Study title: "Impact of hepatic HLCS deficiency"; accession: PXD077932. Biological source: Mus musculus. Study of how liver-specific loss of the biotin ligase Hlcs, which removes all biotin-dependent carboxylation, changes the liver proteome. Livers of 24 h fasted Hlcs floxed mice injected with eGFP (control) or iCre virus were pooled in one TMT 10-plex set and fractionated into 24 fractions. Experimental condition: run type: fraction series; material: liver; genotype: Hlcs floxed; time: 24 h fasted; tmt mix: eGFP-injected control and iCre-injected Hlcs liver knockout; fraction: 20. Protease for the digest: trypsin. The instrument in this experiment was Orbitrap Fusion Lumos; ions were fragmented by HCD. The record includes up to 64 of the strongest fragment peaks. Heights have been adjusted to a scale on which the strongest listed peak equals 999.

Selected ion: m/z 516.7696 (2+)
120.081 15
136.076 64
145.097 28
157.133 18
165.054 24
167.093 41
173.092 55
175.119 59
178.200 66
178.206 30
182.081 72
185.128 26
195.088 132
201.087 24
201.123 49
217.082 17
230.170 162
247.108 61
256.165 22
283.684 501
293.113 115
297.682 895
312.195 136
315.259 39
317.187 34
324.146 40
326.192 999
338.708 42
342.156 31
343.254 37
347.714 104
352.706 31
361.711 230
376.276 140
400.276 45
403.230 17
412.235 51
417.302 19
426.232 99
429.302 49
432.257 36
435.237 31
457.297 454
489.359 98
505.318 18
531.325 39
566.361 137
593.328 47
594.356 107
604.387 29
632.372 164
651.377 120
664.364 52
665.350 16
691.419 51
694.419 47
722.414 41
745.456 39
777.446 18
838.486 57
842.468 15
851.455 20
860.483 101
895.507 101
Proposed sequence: [TMT6plex]-IGGHGAEY, probability 99%
Mods: a TMT 6/10/11-plex tag on the N-terminus
Chemical formula: C43[13C]4H70N11[15N]O14
Calculated mass: 1031.5239 Da
Share of listed intensity explained: 63%
Observed mass: 1031.525 Da
Specificity: one end was not made by the enzyme
Ions assigned:
182.081,y1
343.254,b1
400.276,b2
457.297,b3
594.356,b4
297.682,b4++
651.377,b5
326.192,b5++
722.414,b6
361.711,b6++
851.455,b7
426.232,b7++
293.113,y2-H2O
317.187,b5-H2O++
352.706,b6-H2O++
315.259,a1
429.302,a3
566.361,a4
694.419,a6
167.093,int GH-CO
173.092,int AE-CO
195.088,int GH
201.087,int AE
136.076,imm Y
230.170,whole tag